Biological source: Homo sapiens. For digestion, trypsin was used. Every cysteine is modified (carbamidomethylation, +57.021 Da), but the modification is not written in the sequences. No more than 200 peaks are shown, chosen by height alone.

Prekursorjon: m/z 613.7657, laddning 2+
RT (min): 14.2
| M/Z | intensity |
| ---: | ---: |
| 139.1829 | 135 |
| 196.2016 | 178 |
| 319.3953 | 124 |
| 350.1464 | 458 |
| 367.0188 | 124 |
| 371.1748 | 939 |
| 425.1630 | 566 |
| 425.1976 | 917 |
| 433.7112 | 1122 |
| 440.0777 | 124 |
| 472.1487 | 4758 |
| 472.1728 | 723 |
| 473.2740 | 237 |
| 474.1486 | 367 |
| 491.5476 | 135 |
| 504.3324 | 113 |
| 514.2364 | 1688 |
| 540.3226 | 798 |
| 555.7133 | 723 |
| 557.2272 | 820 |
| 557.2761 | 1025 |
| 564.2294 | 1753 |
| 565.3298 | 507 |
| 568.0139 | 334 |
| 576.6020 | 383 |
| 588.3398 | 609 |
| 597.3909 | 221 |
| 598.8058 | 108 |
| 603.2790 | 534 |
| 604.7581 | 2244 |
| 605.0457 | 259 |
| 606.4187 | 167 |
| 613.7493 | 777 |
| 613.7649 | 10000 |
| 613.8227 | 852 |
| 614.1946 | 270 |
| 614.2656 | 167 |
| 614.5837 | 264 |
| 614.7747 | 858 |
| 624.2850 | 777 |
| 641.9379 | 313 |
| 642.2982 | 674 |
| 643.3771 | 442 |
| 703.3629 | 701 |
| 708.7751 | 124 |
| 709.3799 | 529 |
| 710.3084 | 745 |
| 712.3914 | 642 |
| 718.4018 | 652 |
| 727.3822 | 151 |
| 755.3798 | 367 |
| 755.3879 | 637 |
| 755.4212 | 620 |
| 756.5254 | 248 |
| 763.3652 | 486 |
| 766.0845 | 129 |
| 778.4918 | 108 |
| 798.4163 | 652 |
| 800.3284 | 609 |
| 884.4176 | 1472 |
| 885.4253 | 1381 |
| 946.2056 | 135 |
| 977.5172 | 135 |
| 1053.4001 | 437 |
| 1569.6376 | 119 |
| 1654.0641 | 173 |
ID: VY[Phospho]ELQSHDR
Chance of being right: 0.99
Molecular formula: C49H76N15O20P
Share of listed intensity explained: 56%
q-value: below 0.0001
Protein: Zinc finger protein 106 (ZNF106, Q9H2Y7)
Location: 1764-1772
Observed mass: 1225.517 Da
Stretches of unproven order: H7-R9
Ion assignments:
  433.7112 y7-H2O^2+
  472.1487 b3
  514.2364 y4
  555.7133 y8-NH3^2+
  564.2294 y8^2+
  604.7581 parent-H2O^2+
  613.7649 parent^2+
  614.2656 parent^2+ iso1
  624.2850 y5-H2O
  642.2982 y5
  755.3798 y6
  800.3284 b6
  884.4176 y7
  885.4253 y7 iso1